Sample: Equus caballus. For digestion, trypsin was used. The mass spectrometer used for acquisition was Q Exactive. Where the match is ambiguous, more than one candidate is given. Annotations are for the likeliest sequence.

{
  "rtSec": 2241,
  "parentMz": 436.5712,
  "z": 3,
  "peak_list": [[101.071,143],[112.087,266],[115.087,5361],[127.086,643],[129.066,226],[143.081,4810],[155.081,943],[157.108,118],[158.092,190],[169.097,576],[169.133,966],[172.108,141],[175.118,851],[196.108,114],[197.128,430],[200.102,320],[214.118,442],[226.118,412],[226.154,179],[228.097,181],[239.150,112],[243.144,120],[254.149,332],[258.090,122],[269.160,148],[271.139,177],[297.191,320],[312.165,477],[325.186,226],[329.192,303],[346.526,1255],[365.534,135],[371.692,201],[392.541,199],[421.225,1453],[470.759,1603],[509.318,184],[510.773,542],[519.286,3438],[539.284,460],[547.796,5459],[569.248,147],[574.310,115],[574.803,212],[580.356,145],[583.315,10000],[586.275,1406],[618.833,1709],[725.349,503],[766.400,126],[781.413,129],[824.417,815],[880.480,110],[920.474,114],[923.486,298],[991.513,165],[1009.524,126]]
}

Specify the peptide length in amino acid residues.
13 residues in total.

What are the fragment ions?
175.118 -> y1 +R; 329.192 -> y3 +PG; 586.275 -> y5 +PC[+57.0215]; 371.692 -> y6++ +R; 421.225 -> y7++ +V; 470.759 -> y8++ +V; 519.286 -> y9++ +P; 547.796 -> y10++ +G; 365.534 -> y10+++; 583.315 -> y11++ +A; 618.833 -> y12++ +A; 143.081 -> b2 +AA; 214.118 -> b3 +A; 271.139 -> b4 +G; 157.108 -> y1-H2O; 158.092 -> y1-NH3; 312.165 -> y3-NH3; 569.248 -> y5-NH3; 725.349 -> y6-NH3; 824.417 -> y7-NH3; 923.486 -> y8-NH3; 510.773 -> y9-NH3++; 539.284 -> y10-NH3++; 574.803 -> y11-NH3++; 196.108 -> b3-H2O; 115.087 -> a2; 243.144 -> a4; 101.071 -> internal-AG-CO; 127.086 -> internal-GP-CO; 129.066 -> internal-AG; 155.081 -> internal-GP; 169.133 -> internal-PV-CO; 197.128 -> internal-PV; 200.102 -> internal-AAG; 226.118 -> internal-AGP; 254.149 -> internal-GPV; 258.090 -> internal-PC[+57.0215]; 325.186 -> internal-AGPV; 112.087 -> Imm-R-NH3

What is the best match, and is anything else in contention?
AAAGPVVRPC[+57.0215]PGR
Est. probability: 99%